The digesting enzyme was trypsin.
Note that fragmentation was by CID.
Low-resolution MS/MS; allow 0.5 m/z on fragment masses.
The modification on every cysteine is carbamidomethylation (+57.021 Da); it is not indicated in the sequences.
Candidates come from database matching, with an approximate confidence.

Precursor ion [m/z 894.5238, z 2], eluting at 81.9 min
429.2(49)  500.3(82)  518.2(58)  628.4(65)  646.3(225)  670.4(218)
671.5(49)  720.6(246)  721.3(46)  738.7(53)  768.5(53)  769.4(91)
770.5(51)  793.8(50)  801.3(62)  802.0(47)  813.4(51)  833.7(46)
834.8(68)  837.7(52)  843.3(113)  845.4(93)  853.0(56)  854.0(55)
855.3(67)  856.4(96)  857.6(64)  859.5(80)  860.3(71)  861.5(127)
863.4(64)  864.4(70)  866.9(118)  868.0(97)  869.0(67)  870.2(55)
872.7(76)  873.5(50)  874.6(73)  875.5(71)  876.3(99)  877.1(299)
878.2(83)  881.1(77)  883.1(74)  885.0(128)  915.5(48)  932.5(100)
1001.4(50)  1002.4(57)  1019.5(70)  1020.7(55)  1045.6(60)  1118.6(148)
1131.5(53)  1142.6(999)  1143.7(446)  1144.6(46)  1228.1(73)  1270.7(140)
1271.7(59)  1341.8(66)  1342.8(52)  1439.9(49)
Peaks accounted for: 429.2 (b4-H2O), 500.3 (b5-H2O), 518.2 (b5), 628.4 (b6-H2O), 646.3 (b6), 670.4 (y6), 769.4 (y7), 770.5 (y7 iso1), 856.4 (b8), 915.5 (y8-NH3), 932.5 (y8), 1001.4 (b9-H2O), 1002.4 (b9-NH3), 1019.5 (b9), 1045.6 (y9), 1118.6 (b10), 1142.6 (y10), 1143.7 (y10 iso1), 1270.7 (y11), 1271.7 (y11 iso1), 1341.8 (y12), 1342.8 (y12 iso1)
Rank 1: SVLFAQPIYVPVLVSR
Posterior probability: 99%
Modified residues: none; Formula: C86H138N20O21; Precursor error: -0.8 ppm; Intensity explained: 49%; Observed mass: 1787.033 Da